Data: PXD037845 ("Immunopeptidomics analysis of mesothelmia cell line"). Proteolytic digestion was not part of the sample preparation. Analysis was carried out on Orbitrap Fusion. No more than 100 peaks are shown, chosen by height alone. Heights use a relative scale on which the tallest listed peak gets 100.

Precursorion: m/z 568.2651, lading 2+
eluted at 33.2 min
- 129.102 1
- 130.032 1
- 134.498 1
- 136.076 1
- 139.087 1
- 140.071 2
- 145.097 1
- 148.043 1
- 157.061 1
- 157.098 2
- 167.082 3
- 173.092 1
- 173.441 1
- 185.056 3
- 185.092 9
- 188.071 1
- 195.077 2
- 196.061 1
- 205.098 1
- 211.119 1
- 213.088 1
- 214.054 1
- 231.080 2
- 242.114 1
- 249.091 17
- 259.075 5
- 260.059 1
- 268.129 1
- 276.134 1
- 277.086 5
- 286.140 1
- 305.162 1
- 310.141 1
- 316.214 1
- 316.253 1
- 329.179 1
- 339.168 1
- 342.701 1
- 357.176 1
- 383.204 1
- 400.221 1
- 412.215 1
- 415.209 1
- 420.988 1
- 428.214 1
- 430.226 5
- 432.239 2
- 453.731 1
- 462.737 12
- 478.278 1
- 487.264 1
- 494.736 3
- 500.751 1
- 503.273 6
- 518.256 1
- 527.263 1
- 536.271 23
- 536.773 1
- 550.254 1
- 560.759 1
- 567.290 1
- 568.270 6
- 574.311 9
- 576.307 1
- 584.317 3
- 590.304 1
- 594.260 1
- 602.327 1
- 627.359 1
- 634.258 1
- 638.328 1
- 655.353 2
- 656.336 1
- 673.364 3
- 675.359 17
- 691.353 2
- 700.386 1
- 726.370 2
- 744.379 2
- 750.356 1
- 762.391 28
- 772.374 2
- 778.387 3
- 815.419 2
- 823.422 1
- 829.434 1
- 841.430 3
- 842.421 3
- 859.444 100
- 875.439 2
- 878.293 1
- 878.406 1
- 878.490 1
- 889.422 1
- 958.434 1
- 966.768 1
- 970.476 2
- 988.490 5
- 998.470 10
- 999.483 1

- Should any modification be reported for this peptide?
  Yes; oxidation on M1.

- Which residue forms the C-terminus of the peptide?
  W = tryptophan.

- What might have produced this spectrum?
  M(ox)EPSTAARAW
Estimated confidence: confident

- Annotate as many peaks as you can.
  205.098 y1, 276.134 y2, 432.239 y3, 503.273 y4, 574.311 y5, 675.359 y6, 762.391 y7, 859.444 y8, 430.226 y8^2+, 988.490 y9, 277.086 b2, 415.209 y3-NH3, 329.179 y6-H2O^2+, 744.379 y7-H2O, 841.430 y8-H2O, 842.421 y8-NH3, 970.476 y9-H2O, 213.088 b2-CH4SO, 259.075 b2-H2O, 310.141 b3-CH4SO, 249.091 a2, 145.097 int(TA-CO), 157.098 int(PS-CO), 167.082 int(PS-H2O), 173.092 int(TA), 185.092 int(PS), 268.129 int(PST-H2O), 286.140 int(PST), 357.176 int(PSTA), 428.214 int(PSTAA), 584.317 int(PSTAAR)

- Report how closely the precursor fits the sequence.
  The error is +2.5 ppm relative to the theoretical m/z of 568.2637.

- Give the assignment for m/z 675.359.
  m/z 675.359 is identified as y6, representing the last 6 residues (TAARAW), charge 1+.